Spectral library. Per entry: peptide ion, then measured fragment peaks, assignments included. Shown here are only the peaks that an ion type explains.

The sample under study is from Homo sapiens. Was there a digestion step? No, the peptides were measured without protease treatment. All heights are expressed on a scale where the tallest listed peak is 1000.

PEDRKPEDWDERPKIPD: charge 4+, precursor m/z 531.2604
199.108 58 [a(2)], 226.155 33 [int(KP)], 231.098 688 [y(2)], 342.127 31 [b(3)], 484.227 71 [b(8)²⁺],
495.343 419 [int(RPKI)], 511.297 31 [int(RKPE)], 527.011 67 [parent-NH3⁴⁺], 577.265 29 [b(9)²⁺], 854.472 484 [y(7)],
967.453 42 [b(8)], 1268.557 669 [b(10)], 1778.848 1000 [b(14)], 1863.945 424 [a(15)], 1873.909 429 [b(15)-H2O],
1891.919 526 [b(15)], 1988.983 154 [b(16)], 2024.962 187 [y(16)]
Match probability: 0.98